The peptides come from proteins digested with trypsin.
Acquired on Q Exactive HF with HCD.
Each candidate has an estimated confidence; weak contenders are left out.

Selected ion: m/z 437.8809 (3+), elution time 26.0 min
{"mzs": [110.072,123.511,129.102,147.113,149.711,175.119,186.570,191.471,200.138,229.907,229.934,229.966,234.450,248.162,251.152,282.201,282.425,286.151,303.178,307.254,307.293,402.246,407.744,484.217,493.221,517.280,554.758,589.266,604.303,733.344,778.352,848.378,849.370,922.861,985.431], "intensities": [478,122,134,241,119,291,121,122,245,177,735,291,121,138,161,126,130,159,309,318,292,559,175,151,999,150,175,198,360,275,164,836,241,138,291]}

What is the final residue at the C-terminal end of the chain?
R, that is, arginine.

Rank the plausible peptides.
  VNLHDESDVQR - firm

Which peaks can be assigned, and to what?
175.119 y1, 303.178 y2, 402.246 y3, 517.280 y4, 604.303 y5, 733.344 y6, 848.378 y7, 985.431 y8, 493.221 y8²⁺, 286.151 y2-NH3, 484.217 y8-H2O²⁺, 778.352 b7-NH3, 251.152 internal LH, 110.072 Imm-H

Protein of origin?
Putative cuticular protein (A0A0K8RB19), residues 124 to 134.

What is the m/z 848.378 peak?
That peak, m/z 848.378, is y7: the last 7 residues (DESDVQR), charge 1+.

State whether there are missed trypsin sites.
No missed sites.